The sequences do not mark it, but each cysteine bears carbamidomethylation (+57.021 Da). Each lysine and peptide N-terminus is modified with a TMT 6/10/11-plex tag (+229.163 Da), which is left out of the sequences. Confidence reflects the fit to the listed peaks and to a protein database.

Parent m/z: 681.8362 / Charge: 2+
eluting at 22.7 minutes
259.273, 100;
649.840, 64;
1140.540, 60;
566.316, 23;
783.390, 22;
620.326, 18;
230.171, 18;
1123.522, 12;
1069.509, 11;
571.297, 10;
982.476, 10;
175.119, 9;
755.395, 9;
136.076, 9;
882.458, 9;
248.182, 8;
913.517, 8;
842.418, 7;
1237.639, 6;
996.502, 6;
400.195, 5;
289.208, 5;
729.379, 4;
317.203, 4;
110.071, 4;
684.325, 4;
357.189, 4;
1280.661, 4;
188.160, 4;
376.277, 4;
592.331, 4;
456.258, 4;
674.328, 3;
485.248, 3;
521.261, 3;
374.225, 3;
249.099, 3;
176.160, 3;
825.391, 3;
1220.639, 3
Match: SGM[+15.9949]YYVNQR - highly likely
PTMs: oxidation on M3
Formula: C56[13C]4H92N15[15N]O18S
Theoretical neutral mass: 1361.6601 Da
Bond coverage: 5 of 8
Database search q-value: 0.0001
Source protein: Small ribosomal subunit protein uS2 (rpsB, P21464)
Observed mass: 1361.658 Da
Order not shown by the fragments: Y5-Q8
Annotation: 649.840 -> prec-64(2+), 783.390 -> b5-64, 620.326 -> b4-64, 230.171 -> intact tag, 982.476 -> y8-64, 175.119 -> y1, 136.076 -> imm Y, 882.458 -> b6-64, 842.418 -> y6, 996.502 -> b7-64, 400.195 -> y3-17, 289.208 -> a1, 317.203 -> b1, 684.325 -> b4, 521.261 -> b3, 374.225 -> b2, 825.391 -> y6-17

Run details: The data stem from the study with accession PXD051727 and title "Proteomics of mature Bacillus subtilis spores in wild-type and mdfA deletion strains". Derived from Bacillus subtilis PY79. Conditions of this sample: strain: PY79; material: mature spores; extract: high pH reversed-phase peptide fraction; fraction: 3. Digested with trypsin. The experiment used Orbitrap Fusion as its mass spectrometer.